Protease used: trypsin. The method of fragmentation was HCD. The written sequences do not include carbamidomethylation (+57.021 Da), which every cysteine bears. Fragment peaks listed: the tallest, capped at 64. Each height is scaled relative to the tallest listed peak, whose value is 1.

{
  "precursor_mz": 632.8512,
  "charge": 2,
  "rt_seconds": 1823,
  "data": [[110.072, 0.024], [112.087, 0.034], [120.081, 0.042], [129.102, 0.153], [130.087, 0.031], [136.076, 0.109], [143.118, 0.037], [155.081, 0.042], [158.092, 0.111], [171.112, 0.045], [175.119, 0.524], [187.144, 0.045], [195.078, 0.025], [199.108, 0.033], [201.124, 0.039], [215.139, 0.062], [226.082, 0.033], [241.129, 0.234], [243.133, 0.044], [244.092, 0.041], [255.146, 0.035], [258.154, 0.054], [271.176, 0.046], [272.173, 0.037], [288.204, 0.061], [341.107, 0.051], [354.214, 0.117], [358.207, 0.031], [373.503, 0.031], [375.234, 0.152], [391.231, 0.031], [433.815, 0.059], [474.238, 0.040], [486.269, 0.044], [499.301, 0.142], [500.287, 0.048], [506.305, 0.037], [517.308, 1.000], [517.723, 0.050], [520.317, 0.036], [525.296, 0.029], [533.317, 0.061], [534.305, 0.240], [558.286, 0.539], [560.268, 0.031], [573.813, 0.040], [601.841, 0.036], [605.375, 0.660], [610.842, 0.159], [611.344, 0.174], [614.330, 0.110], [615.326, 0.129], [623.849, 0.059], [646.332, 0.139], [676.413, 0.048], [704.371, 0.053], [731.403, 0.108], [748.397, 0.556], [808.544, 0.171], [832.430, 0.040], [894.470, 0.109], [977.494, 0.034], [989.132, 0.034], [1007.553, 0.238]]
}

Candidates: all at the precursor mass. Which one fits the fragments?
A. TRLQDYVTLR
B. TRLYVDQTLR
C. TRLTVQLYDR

TRLYVDQTLR, listed as B.

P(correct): 99%
Identified fragments: 112.087 = immonium R-NH3, 136.076 = immonium Y, 158.092 = y1-NH3+, 175.119 = y1+, 187.144 = int(TL-CO), 215.139 = int(TL), 241.129 = b2-NH3+, 244.092 = int(DQ), 258.154 = b2+, 271.176 = y2-NH3+, 288.204 = y2+, 354.214 = b3-NH3+, 499.301 = y4-H2O+, 500.287 = y4-NH3+, 506.305 = a4+, 517.308 = y4+, 534.305 = b4+, 573.813 = y9-NH3++, 614.330 = y5-H2O+, 623.849 = prec-H2O++, 731.403 = y6+, 748.397 = b6+, 894.470 = y7+, 977.494 = b8+, 1007.553 = y8+